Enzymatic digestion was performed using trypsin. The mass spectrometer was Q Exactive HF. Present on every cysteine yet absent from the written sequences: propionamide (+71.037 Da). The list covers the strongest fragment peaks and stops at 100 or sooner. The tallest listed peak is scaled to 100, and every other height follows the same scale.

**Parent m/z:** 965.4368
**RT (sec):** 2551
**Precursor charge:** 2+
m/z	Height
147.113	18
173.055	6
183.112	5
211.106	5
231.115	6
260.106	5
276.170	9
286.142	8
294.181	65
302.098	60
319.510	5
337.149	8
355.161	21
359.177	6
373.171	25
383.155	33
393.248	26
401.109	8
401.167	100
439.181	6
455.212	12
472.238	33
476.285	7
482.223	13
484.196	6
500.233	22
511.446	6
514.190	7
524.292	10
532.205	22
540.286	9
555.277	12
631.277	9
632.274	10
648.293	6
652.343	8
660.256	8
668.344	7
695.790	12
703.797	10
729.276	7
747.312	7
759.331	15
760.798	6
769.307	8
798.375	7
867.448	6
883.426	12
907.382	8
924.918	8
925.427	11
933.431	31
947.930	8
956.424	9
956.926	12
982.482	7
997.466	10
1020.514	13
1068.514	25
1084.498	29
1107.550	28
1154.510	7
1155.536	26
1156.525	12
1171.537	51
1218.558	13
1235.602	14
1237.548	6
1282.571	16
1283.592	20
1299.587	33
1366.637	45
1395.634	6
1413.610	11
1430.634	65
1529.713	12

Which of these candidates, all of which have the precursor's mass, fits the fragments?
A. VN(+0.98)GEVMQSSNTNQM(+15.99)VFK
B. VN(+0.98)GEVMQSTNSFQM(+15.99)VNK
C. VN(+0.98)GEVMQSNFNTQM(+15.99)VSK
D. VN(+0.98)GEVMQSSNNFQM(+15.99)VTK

A - VN(+0.98)GEVMQSSNTNQM(+15.99)VFK. Match counts for b and y ions: 16 for A, 10 for B, 10 for C and 12 for D.

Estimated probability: 0.98
Fragment annotation:
147.11	y1
294.18	y2
393.25	y3
540.29	y4
668.34	y5
883.43	y7
997.47	y8
1084.50	y9
1171.54	y10
1299.59	y11
1430.63	y12
1529.71	y13
401.17	b4
500.23	b5
631.28	b6
759.33	b7
276.17	y2-H2O
476.29	y4-CH4SO
1020.51	y9-CH4SO
1154.51	y10-NH3
1235.60	y11-CH4SO
1282.57	y11-NH3
1366.64	y12-CH4SO
1413.61	y12-NH3
907.38	y16-NH3²⁺
383.16	b4-H2O
482.22	b5-H2O
373.17	a4
472.24	a5
933.43	precursor-CH4SO²⁺
956.42	precursor-H2O²⁺
956.93	precursor-NH3²⁺
173.06	int N(+0.98)G
231.12	int VM
260.11	int MQ
302.10	int N(+0.98)GE
359.18	int VMQ